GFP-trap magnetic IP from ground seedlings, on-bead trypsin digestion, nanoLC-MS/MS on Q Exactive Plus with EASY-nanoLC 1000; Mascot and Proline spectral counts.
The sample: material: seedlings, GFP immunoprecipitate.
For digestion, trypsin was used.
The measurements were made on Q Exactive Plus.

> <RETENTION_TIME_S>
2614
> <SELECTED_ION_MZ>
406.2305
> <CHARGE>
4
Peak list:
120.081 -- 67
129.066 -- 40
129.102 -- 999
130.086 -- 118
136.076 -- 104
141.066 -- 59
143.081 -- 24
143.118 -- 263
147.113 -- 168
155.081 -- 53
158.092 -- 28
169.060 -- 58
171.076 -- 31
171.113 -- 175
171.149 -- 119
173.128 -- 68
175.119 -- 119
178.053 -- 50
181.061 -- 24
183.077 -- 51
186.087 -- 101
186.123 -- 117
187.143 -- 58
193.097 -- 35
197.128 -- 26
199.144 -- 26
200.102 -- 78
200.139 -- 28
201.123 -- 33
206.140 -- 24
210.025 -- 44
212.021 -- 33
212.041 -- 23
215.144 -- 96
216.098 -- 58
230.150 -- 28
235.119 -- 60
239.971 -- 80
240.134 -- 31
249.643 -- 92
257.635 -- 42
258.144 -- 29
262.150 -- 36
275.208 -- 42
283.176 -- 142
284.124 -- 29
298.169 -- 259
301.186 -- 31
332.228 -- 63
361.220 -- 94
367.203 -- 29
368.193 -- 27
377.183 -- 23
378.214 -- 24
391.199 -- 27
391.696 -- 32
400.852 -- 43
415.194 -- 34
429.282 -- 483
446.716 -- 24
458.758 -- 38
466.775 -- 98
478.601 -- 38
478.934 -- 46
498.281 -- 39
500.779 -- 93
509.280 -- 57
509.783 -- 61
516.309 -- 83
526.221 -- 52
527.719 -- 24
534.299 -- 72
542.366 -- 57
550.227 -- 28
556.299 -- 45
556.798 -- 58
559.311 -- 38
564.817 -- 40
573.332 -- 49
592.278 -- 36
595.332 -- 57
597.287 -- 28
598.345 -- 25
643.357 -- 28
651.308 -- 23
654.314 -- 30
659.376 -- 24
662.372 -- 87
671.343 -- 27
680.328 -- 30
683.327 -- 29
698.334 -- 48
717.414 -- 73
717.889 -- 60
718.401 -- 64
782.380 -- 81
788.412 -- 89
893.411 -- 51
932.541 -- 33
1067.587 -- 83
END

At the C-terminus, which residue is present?
Lysine (K)

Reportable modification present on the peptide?
No, none.

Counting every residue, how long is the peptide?
Number of residues: 17.

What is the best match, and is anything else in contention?
VAQGAKPGEGGQLPGKK [confident, 99%]

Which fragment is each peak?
[(129.102, "y1-H2O"), (130.086, "y1-NH3"), (143.118, "a2"), (147.113, "y1"), (171.113, "b2"), (215.144, "y4^2+"), (275.208, "y2"), (283.176, "int. KPG"), (284.124, "int. PGE"), (332.228, "y3"), (429.282, "y4"), (534.299, "y11^2+"), (542.366, "y5"), (598.345, "y12^2+"), (662.372, "y14^2+"), (717.889, "y15-NH3^2+"), (1067.587, "y11")]

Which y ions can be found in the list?
y1, y2, y3, y4, y5, y11, y12 and y14.

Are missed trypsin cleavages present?
1 skipped, after K16.

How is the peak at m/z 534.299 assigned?
m/z 534.299 is y11^2+: the last 11 residues (PGEGGQLPGKK), charge 2+.